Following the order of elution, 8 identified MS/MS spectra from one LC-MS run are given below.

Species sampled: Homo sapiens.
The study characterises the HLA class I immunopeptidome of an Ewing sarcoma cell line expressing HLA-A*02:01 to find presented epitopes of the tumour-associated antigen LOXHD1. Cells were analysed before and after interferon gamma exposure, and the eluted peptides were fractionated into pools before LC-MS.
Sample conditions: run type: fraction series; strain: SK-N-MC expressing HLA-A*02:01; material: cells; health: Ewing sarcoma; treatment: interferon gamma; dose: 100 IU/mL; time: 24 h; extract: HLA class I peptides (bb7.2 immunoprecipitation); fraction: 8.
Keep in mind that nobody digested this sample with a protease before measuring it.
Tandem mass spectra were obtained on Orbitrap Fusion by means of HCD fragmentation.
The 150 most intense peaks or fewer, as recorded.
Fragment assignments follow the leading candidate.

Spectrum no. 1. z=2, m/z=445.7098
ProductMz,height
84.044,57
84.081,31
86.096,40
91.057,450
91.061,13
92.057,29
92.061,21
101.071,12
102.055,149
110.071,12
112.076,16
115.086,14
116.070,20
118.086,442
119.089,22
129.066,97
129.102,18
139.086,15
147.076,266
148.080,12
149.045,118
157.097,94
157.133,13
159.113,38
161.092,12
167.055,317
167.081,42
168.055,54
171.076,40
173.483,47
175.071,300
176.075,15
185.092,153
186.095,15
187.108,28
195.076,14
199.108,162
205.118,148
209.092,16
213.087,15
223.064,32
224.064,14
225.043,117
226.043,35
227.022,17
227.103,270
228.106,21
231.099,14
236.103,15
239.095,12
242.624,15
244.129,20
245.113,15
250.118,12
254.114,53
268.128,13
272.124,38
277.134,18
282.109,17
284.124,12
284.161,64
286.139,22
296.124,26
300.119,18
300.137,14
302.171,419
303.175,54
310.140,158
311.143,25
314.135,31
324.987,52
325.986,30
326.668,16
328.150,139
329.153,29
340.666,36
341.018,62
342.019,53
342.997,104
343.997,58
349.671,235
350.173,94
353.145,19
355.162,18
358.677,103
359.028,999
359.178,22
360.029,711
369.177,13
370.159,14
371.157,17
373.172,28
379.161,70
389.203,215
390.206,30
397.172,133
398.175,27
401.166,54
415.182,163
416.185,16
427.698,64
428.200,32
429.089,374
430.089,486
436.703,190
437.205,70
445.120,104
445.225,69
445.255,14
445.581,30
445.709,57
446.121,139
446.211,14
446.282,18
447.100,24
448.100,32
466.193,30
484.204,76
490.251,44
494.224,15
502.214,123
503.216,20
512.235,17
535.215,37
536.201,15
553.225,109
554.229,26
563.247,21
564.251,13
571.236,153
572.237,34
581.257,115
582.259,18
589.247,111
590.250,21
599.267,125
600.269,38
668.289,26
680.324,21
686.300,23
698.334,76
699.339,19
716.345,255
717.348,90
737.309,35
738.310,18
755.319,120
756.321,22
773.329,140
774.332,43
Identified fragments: 118.086 is y1, 205.118 is y2, 302.171 is y3, 389.203 is y4, 490.251 is y5, 716.345 is y7, 175.071 is b2, 272.124 is b3, 401.166 is b4, 502.214 is b5, 589.247 is b6, 686.300 is b7, 773.329 is b8, 187.108 is y2-H2O, 284.161 is y3-H2O, 698.334 is y7-H2O, 254.114 is b3-H2O, 484.204 is b5-H2O, 571.236 is b6-H2O, 668.289 is b7-H2O, 755.319 is b8-H2O, 147.076 is a2, 244.129 is a3, 373.172 is a4, 436.703 is precursor-H2O^2+, 445.709 is precursor^2+, 268.128 is int TSP-H2O, 286.139 is int TSP, 296.124 is int SPE-H2O, 310.140 is int PET-H2O, 314.135 is int SPE, 328.150 is int PET, 415.182 is int SPET, 512.235 is int PETSP, 599.267 is int PETSPS, 84.044 is immonium E-H2O, 102.055 is immonium E, 119.089 is y1 13C, 148.080 is a2 13C, 176.075 is b2 13C, 303.175 is y3 13C, 311.143 is int PET-H2O 13C, 329.153 is int PET 13C, 390.206 is y4 13C, 416.185 is int SPET 13C, 437.205 is precursor-H2O^2+ 13C, 446.211 is precursor^2+ 13C, 503.216 is b5 13C, 572.237 is b6-H2O 13C, 590.250 is b6 13C, 600.269 is int PETSPS 13C, 699.339 is y7-H2O 13C, 717.348 is y7 13C, 756.321 is b8-H2O 13C, 774.332 is b8 13C
Best hit: SSPETSPSV, probability 99%
Precursor mass error: +2.4 ppm; Intensity explained: 40%; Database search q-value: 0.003

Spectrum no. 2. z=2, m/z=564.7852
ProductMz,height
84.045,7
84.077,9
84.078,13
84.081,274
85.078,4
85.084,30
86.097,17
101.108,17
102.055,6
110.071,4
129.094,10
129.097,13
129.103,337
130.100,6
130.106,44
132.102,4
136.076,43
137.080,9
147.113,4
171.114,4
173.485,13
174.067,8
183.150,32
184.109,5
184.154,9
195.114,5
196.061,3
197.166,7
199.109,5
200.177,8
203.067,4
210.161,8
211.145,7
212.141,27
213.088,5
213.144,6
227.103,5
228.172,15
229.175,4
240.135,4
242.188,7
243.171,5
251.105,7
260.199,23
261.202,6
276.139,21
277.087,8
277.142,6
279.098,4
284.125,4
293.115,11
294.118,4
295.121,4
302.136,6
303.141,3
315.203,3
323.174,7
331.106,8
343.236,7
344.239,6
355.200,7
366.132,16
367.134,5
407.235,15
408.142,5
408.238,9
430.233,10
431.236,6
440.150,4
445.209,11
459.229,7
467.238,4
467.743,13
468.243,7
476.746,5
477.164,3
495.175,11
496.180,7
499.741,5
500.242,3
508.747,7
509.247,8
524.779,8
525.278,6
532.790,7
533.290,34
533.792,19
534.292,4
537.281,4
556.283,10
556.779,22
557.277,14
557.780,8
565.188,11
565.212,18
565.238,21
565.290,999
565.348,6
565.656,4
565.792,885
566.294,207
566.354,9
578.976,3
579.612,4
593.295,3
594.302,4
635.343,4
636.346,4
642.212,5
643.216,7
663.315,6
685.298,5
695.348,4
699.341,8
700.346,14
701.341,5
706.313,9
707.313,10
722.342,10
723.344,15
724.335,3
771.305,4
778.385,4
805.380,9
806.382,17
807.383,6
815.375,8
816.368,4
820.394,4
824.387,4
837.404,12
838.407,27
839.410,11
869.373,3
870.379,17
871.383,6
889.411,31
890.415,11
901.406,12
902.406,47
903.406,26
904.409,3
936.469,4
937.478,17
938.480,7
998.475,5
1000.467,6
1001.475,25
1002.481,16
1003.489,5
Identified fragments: 132.102 is y1, 260.199 is y2, 407.235 is y3, 699.341 is y5, 901.406 is y7, 1000.467 is y8, 228.172 is b2, 315.203 is b3, 430.233 is b4, 593.295 is b5, 722.342 is b6, 869.373 is b7, 242.188 is y2-H2O, 243.171 is y2-NH3, 343.236 is y3-CH4SO, 635.343 is y5-CH4SO, 837.404 is y7-CH4SO, 936.469 is y8-CH4SO, 210.161 is b2-H2O, 211.145 is b2-NH3, 805.380 is b7-CH4SO, 101.108 is a1, 200.177 is a2, 532.790 is precursor-CH4SO^2+, 84.045 is immonium E-H2O, 84.081 is immonium K-NH3, 86.097 is immonium L/I, 102.055 is immonium E, 136.076 is immonium Y, 85.084 is immonium K-NH3 13C, 137.080 is immonium Y 13C, 229.175 is b2 13C, 261.202 is y2 13C, 408.238 is y3 13C, 431.236 is b4 13C
Best hit: KVSDYEM[+15.9949]KL, probability 90%
Precursor mass error: +2.3 ppm; Intensity explained: 15%; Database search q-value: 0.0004

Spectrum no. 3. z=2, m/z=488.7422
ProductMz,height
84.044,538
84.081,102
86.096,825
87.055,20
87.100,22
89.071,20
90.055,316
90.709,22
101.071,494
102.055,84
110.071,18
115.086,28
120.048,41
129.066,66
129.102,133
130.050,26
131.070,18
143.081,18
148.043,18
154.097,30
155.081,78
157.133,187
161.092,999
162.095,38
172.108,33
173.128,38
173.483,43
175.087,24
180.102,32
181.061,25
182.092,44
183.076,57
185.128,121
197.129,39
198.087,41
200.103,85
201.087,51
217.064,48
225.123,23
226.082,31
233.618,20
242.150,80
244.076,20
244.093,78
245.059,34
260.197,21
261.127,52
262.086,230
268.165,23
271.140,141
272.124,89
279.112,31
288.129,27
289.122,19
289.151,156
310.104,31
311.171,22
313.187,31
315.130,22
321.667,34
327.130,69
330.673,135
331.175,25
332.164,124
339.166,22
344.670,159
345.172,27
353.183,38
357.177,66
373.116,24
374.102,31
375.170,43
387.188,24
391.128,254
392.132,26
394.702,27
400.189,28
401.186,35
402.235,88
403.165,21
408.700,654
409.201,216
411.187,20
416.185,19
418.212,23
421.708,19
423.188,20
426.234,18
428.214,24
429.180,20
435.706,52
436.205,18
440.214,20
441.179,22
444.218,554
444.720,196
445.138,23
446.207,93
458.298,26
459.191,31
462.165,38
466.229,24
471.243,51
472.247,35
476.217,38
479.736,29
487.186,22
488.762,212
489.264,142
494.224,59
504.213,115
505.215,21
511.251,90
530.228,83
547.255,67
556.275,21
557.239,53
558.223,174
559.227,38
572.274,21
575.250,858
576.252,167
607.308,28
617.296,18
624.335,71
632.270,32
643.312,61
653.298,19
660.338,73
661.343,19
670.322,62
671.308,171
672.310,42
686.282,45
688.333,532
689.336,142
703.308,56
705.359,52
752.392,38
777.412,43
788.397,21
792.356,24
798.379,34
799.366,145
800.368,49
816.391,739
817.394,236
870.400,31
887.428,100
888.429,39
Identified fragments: 90.055 is y1, 161.092 is y2, 289.151 is y3, 402.235 is y4, 792.356 is y7, 185.128 is b2, 332.164 is b3, 446.207 is b4, 575.250 is b5, 688.333 is b6, 816.391 is b7, 887.428 is b8, 143.081 is y2-H2O, 271.140 is y3-H2O, 272.124 is y3-NH3, 268.165 is b3-CH4SO, 429.180 is b4-NH3, 511.251 is b5-CH4SO, 557.239 is b5-H2O, 558.223 is b5-NH3, 624.335 is b6-CH4SO, 670.322 is b6-H2O, 671.308 is b6-NH3, 752.392 is b7-CH4SO, 798.379 is b7-H2O, 799.366 is b7-NH3, 870.400 is b8-NH3, 157.133 is a2, 418.212 is a4, 547.255 is a5, 660.338 is a6, 788.397 is a7, 479.736 is precursor-H2O^2+, 172.108 is int QA-CO, 200.103 is int QA, 226.082 is int NE-H2O, 242.150 is int IQ, 244.093 is int NE, 261.127 is int LM[+15.9949], 262.086 is int M[+15.9949]N, 313.187 is int IQA, 339.166 is int NEI-H2O, 357.177 is int NEI, 373.116 is int M[+15.9949]NE-H2O, 375.170 is int LM[+15.9949]N, 391.128 is int M[+15.9949]NE, 504.213 is int LM[+15.9949]NE, 84.044 is immonium E-H2O, 86.096 is immonium L/I, 87.055 is immonium N, 101.071 is immonium Q, 102.055 is immonium E, 87.100 is immonium L/I 13C, 162.095 is y2 13C, 392.132 is int M[+15.9949]NE 13C, 505.215 is int LM[+15.9949]NE 13C, 559.227 is b5-NH3 13C, 576.252 is b5 13C, 661.343 is a6 13C, 672.310 is b6-NH3 13C, 689.336 is b6 13C, 800.368 is b7-NH3 13C, 817.394 is b7 13C, 888.429 is b8 13C
Best hit: ALM[+15.9949]NEIQAA, probability 99%
Precursor mass error: +0.3 ppm; Intensity explained: 66%; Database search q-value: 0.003

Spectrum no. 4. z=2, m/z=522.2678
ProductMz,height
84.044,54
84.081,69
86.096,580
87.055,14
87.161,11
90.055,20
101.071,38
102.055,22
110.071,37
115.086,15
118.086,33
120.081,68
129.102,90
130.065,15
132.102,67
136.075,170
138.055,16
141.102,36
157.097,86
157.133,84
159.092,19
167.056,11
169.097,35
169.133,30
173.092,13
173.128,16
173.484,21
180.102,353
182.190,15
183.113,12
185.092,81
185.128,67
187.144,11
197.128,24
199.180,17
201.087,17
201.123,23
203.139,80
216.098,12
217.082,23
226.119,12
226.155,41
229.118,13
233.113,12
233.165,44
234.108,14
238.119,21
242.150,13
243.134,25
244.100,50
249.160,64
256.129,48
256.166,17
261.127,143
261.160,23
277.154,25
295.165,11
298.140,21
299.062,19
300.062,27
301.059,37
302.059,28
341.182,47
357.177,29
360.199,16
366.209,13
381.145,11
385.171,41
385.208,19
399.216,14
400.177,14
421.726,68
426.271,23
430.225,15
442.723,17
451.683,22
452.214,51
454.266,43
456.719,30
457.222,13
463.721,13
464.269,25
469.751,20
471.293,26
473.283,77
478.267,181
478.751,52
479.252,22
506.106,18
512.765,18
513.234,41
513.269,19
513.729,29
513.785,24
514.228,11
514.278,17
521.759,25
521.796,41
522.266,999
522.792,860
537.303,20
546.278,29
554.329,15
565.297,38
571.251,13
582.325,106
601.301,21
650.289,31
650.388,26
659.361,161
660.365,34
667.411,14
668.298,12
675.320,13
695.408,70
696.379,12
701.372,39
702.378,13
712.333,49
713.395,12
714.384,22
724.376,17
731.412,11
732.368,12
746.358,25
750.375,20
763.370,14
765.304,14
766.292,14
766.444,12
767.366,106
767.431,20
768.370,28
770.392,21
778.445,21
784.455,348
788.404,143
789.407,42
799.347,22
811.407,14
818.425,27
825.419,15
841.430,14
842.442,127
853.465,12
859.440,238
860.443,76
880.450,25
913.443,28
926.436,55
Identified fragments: 132.102 is y1, 473.283 is y4, 659.361 is y5, 788.404 is y6, 859.440 is y7, 430.225 is y7^2+, 478.751 is y8^2+, 185.092 is b2, 256.129 is b3, 385.171 is b4, 571.251 is b5, 456.719 is b8^2+, 770.392 is y6-H2O, 841.430 is y7-H2O, 238.119 is b3-H2O, 157.097 is a2, 357.177 is a4, 522.266 is precursor^2+, 298.140 is int PAE, 84.044 is immonium E-H2O, 86.096 is immonium L/I, 101.071 is immonium Q, 102.055 is immonium E, 159.092 is immonium W, 457.222 is b8^2+ 13C, 479.252 is y8^2+ 13C, 660.365 is y5 13C, 789.407 is y6 13C, 860.443 is y7 13C
Best hit: SPAEWGQRL, probability 95%
Precursor mass error: +1.4 ppm; Intensity explained: 36%; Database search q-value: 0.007

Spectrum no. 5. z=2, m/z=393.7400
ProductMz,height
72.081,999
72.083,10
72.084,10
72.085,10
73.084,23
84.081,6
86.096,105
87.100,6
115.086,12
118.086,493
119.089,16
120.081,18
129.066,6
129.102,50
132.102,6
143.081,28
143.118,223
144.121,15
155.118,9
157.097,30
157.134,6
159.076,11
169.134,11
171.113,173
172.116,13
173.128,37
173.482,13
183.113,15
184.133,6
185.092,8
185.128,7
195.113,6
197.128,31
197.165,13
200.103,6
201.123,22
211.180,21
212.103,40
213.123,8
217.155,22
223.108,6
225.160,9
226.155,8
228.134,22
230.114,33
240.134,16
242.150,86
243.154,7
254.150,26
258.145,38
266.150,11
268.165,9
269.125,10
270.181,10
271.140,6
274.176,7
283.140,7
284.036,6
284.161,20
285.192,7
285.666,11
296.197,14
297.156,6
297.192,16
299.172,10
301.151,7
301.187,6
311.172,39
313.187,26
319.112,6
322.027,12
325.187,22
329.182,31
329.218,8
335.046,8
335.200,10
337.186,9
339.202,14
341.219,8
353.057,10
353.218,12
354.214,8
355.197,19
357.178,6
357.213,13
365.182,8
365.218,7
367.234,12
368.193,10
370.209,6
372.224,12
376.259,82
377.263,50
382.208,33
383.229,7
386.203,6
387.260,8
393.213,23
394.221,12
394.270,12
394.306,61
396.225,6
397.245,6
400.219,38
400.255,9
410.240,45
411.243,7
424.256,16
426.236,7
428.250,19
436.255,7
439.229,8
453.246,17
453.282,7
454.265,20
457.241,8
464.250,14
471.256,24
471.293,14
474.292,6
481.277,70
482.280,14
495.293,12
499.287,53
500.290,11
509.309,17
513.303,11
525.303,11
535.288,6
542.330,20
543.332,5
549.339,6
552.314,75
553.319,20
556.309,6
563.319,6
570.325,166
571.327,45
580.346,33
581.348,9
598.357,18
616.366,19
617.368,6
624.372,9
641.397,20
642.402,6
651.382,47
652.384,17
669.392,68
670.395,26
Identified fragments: 118.086 is y1, 217.155 is y2, 274.176 is y3, 387.260 is y4, 474.292 is y5, 616.366 is y7, 171.113 is b2, 242.150 is b3, 313.187 is b4, 400.219 is b5, 513.303 is b6, 570.325 is b7, 669.392 is b8, 598.357 is y7-H2O, 382.208 is b5-H2O, 495.293 is b6-H2O, 552.314 is b7-H2O, 651.382 is b8-H2O, 143.118 is a2, 285.192 is a4, 372.224 is a5, 542.330 is a7, 641.397 is a8, 115.086 is int AA-CO, 129.102 is int GV-CO, 143.081 is int AA, 157.097 is int GV, 159.076 is int AS, 173.128 is int SL-CO, 183.113 is int SL-H2O, 201.123 is int SL, 212.103 is int AAS-H2O, 230.114 is int AAS, 240.134 is int SLG-H2O, 258.145 is int SLG, 270.181 is int LGV, 329.182 is int VAAS, 357.213 is int SLGV, 72.081 is immonium V, 86.096 is immonium L/I, 87.100 is immonium L/I 13C, 119.089 is y1 13C, 144.121 is a2 13C, 172.116 is b2 13C, 243.154 is b3 13C, 543.332 is a7 13C, 553.319 is b7-H2O 13C, 571.327 is b7 13C, 617.368 is y7 13C, 642.402 is a8 13C, 652.384 is b8-H2O 13C, 670.395 is b8 13C
Best hit: AVAASLGVV, probability 85% or anything else, probability 15%
Precursor mass error: +0.9 ppm; Intensity explained: 70%; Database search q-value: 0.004

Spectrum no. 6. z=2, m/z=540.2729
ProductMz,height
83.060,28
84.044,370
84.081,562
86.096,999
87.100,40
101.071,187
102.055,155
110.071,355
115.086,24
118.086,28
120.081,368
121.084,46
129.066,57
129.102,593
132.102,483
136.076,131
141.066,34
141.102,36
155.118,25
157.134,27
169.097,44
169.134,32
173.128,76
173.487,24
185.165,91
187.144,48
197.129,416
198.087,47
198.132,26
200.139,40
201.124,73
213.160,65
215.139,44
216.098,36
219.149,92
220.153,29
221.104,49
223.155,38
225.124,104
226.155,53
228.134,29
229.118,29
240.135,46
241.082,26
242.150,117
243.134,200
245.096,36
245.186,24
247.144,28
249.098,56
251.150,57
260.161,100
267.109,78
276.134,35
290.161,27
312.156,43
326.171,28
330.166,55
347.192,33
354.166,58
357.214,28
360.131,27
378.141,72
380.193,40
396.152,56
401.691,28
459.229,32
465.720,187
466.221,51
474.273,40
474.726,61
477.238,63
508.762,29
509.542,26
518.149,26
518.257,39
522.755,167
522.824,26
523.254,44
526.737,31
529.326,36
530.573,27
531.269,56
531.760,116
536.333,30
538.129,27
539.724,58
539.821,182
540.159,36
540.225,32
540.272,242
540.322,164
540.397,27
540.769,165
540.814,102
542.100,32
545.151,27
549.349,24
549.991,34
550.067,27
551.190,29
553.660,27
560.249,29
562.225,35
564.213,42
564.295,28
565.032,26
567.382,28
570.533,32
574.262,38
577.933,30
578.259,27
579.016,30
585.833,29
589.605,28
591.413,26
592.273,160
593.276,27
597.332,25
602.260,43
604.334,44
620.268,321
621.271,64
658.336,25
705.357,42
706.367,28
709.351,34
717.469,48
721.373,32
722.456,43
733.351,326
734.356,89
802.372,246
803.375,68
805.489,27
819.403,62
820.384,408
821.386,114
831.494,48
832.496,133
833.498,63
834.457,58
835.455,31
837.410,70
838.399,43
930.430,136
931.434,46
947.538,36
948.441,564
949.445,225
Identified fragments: 132.102 is y1, 260.161 is y2, 347.192 is y3, 597.332 is y5, 225.124 is b2, 354.166 is b3, 620.268 is b5, 733.351 is b6, 820.384 is b7, 948.441 is b8, 474.726 is b8^2+, 242.150 is y2-H2O, 243.134 is y2-NH3, 330.166 is y3-NH3, 709.351 is y6-NH3, 837.410 is y7-H2O, 838.399 is y7-NH3, 602.260 is b5-H2O, 802.372 is b7-H2O, 401.691 is b7-H2O^2+, 930.430 is b8-H2O, 465.720 is b8-H2O^2+, 84.044 is a1, 197.129 is a2, 326.171 is a3, 592.273 is a5, 705.357 is a6, 531.269 is precursor-H2O^2+, 531.760 is precursor-NH3^2+, 540.272 is precursor^2+, 173.128 is int LS-CO, 198.087 is int SQ-H2O, 201.124 is int LS, 216.098 is int SQ, 223.155 is int HL-CO, 249.098 is int EH-H2O, 251.150 is int HL, 267.109 is int EH, 378.141 is int EEH-H2O, 380.193 is int EHL, 396.152 is int EEH, 86.096 is immonium L/I, 101.071 is immonium Q, 102.055 is immonium E, 110.071 is immonium H, 87.100 is immonium L/I 13C, 198.132 is a2 13C, 466.221 is b8-H2O^2+ 13C, 540.769 is precursor^2+ 13C, 593.276 is a5 13C, 621.271 is b5 13C, 734.356 is b6 13C, 803.375 is b7-H2O 13C, 821.386 is b7 13C, 931.434 is b8-H2O 13C, 949.445 is b8 13C
Best hit: [-17.0265]-QLEEHLSQL, probability 99%
Precursor mass error: +1.6 ppm; Intensity explained: 60%; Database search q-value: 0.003

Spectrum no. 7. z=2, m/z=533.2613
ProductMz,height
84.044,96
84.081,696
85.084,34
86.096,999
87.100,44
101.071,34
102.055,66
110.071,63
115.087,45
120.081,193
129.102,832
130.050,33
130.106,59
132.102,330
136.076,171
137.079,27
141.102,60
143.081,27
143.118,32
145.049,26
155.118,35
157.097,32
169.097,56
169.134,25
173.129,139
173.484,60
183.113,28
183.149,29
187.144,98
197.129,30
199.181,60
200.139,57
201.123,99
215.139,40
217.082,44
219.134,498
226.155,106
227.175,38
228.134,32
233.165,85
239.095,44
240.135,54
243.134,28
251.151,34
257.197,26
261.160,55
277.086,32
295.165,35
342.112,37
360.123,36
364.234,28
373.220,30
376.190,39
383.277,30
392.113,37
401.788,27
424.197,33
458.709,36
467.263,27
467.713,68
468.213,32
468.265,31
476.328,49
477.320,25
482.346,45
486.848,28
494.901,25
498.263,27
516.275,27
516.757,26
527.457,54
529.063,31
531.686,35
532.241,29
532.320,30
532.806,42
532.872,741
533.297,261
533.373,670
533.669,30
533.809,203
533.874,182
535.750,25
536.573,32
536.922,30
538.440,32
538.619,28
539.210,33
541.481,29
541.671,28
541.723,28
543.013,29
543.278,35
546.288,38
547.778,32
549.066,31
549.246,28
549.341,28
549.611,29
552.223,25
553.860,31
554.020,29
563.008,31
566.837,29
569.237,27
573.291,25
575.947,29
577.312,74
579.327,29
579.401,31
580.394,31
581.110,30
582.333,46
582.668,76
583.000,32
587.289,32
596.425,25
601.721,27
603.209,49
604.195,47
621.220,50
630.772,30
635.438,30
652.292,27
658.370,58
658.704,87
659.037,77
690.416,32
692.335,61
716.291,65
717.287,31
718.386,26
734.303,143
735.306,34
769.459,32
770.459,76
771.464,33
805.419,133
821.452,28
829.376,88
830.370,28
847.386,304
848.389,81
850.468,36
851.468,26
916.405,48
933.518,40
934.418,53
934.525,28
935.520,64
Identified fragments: 132.102 is y1, 219.134 is y2, 217.082 is b2, 621.220 is b5, 734.303 is b6, 847.386 is b7, 934.418 is b8, 201.123 is y2-H2O, 603.209 is b5-H2O, 604.195 is b5-NH3, 716.291 is b6-H2O, 829.376 is b7-H2O, 916.405 is b8-H2O, 102.055 is a1, 84.044 is immonium E-H2O, 86.096 is immonium L/I, 101.071 is immonium Q, 87.100 is immonium L/I 13C, 735.306 is b6 13C, 848.389 is b7 13C
Best hit: ESM[+15.9949]EQLLSL, probability 90%
Precursor mass error: +1.9 ppm; Intensity explained: 27%; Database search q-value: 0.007

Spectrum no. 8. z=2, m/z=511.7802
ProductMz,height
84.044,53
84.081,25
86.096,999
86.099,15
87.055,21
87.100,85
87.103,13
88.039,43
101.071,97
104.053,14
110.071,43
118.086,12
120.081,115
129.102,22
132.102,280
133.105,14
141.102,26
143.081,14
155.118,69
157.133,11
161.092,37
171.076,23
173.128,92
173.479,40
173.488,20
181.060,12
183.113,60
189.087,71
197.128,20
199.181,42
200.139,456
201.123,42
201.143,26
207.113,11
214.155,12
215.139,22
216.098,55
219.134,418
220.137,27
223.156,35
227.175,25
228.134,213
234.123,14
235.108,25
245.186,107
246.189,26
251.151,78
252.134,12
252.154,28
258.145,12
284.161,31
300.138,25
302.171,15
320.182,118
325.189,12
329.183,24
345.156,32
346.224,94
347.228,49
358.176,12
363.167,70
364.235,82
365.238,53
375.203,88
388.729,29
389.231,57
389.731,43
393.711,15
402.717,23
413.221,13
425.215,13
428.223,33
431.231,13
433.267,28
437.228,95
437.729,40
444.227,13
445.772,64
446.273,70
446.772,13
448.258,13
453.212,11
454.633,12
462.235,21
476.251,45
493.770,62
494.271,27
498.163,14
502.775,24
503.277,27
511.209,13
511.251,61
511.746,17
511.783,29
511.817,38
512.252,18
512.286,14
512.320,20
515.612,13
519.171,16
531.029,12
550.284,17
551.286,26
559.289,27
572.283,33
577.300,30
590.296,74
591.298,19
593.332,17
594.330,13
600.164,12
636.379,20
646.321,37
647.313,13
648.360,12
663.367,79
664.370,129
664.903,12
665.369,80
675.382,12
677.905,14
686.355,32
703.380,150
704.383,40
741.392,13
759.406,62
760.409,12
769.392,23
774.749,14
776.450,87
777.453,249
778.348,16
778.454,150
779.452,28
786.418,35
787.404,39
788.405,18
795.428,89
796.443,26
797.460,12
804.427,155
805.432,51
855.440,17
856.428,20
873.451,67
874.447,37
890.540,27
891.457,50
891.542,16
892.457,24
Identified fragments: 132.102 is y1, 219.134 is y2, 320.182 is y3, 433.267 is y4, 648.360 is y6, 795.428 is y7, 228.134 is b2, 375.203 is b3, 462.235 is b4, 590.296 is b5, 703.380 is b6, 804.427 is b7, 891.457 is b8, 201.123 is y2-H2O, 302.171 is y3-H2O, 358.176 is b3-NH3, 444.227 is b4-H2O, 572.283 is b5-H2O, 686.355 is b6-NH3, 786.418 is b7-H2O, 787.404 is b7-NH3, 873.451 is b8-H2O, 87.055 is a1, 200.139 is a2, 675.382 is a6, 502.775 is precursor-H2O^2+, 511.783 is precursor^2+, 161.092 is int TS-CO, 171.076 is int TS-H2O, 189.087 is int TS, 197.128 is int IT-H2O, 207.113 is int FS-CO, 215.139 is int IT, 216.098 is int SQ, 235.108 is int FS, 329.183 is int SQI, 345.156 is int FSQ-H2O, 363.167 is int FSQ, 476.251 is int IFSQ, 84.044 is immonium Q-NH3, 86.096 is immonium L/I, 101.071 is immonium Q, 120.081 is immonium F, 87.100 is immonium L/I 13C, 133.105 is y1 13C, 201.143 is a2 13C, 220.137 is y2 13C, 503.277 is precursor-H2O^2+ 13C, 512.286 is precursor^2+ 13C, 591.298 is b5 13C, 704.383 is b6 13C, 788.405 is b7-NH3 13C, 805.432 is b7 13C, 874.447 is b8-H2O 13C, 892.457 is b8 13C
Best hit: NIFSQITSL, probability 98%
Precursor mass error: +1.4 ppm; Intensity explained: 57%; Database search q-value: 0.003